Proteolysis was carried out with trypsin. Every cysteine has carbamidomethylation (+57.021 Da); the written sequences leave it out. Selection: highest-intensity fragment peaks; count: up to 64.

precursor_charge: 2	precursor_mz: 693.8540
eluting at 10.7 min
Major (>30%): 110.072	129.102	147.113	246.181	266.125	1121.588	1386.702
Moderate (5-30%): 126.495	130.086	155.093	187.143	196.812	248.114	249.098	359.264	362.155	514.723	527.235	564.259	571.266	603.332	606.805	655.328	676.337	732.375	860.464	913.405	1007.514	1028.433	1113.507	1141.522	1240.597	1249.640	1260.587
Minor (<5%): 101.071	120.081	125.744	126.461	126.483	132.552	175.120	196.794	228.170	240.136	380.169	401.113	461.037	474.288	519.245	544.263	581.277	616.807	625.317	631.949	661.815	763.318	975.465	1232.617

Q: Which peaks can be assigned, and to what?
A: 101.071 (Imm-Q); 110.072 (Imm-H); 120.081 (Imm-F); 129.102 (y1-H2O); 130.086 (y1-NH3); 147.113 (y1); 228.170 (y2-H2O); 246.181 (y2); 248.114 (b2-H2O); 249.098 (b2-NH3); 266.125 (b2); 359.264 (y3); 362.155 (b3-H2O); 380.169 (b3); 474.288 (y4); 514.723 (b8²⁺); 527.235 (b4); 571.266 (b9²⁺); 603.332 (y5); 616.807 (y10-NH3²⁺); 625.317 (y10²⁺); 655.328 (b5); 732.375 (y6); 860.464 (y7); 913.405 (b7); 1028.433 (b8); 1121.588 (y9); 1141.522 (b9); 1232.617 (y10-NH3); 1240.597 (b10); 1249.640 (y10); 1386.702 (prec)

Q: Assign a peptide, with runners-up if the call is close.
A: HQNFKEEDIVK - very high

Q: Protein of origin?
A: Uncharacterized protein (SMACR_07978, A0A8S8ZTL5), residues 70 to 80.

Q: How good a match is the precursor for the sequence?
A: That is an error of -0.3 ppm, since the calculated m/z is 693.8542.

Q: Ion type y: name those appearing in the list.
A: y1, y2, y3, y4, y5, y6, y7, y9 and y10.

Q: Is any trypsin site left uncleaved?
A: The count is 1, after K5.